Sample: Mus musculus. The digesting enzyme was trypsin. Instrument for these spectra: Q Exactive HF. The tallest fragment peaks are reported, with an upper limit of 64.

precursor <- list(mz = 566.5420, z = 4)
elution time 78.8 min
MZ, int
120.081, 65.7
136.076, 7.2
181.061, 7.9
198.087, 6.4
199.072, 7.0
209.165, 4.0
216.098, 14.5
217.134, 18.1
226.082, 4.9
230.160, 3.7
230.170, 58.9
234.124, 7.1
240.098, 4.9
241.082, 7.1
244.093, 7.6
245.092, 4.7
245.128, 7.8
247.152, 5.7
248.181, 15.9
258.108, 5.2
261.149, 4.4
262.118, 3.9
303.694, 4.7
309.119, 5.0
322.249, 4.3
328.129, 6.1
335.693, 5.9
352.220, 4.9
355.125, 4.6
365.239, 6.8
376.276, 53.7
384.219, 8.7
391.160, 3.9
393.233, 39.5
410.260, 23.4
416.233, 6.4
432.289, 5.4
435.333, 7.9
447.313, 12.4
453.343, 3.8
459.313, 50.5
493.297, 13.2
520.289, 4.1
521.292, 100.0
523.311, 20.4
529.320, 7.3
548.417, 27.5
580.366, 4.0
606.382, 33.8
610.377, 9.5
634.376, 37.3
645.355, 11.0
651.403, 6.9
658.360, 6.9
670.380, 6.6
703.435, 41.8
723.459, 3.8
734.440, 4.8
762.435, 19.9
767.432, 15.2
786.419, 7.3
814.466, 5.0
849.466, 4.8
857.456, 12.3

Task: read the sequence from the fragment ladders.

The precursor appears at m/z 566.5420 with charge 4+; its neutral mass is 2262.139 Da.

y ions: C-terminus first, starting mass water plus a proton (19.018):
y1 376.276: +357.258 = K(+229.16)
y2 523.311: +147.035 = M(+15.99)
y3 670.380: +147.069 = F
y4 767.432: +97.052 = P
From: last y ion; to: whole peptide (MH+); difference: 1495.71 = a gap, not read here

b ions in order from the N-terminus, measured from a proton (1.007):
b1 393.233: +392.226 = Y with the terminal +229.16
b2 521.292: +128.059 = Q
b3 634.376: +113.084 = L/I
b4 762.435: +128.059 = Q
b5 849.466: +87.031 = S

b 849.466 plus y 767.432 differs from the neutral mass plus two protons by 647.26 = a gap, not read here

Reading, N- to C-terminus: (tmt)-YQLQS<gap 647.26>PFM(ox)K(tmt) (unresolved stretches are given as masses). I and L are not distinguished.

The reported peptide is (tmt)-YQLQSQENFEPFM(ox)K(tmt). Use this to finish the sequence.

Gap 647.26 -> QENFE (647.255)
Whole peptide: calculated 2262.140 Da, measured 2262.139.

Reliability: high, 99%
Assigned peaks: 120.081 F immonium, 136.076 Y immonium, 198.087 internal QS-18, 216.098 internal QS, 217.134 internal PF-28, 226.082 internal EN-18, 230.170 tag ion, 234.124 internal NF-28, 240.098 internal QE-18, 244.093 internal EN, 245.128 internal PF, 258.108 internal QE, 262.118 internal NF, 303.694 y3-64^2, 335.693 y3^2, 352.220 y4-64^2, 365.239 a1, 376.276 y1, 384.219 y4^2, 391.160 internal ENF, 393.233 b1, 459.313 y2-64, 493.297 a2, 521.292 b2, 523.311 y2, 606.382 a3, 634.376 b3, 670.380 y3, 703.435 y4-64, 734.440 a4, 762.435 b4, 767.432 y4, 849.466 b5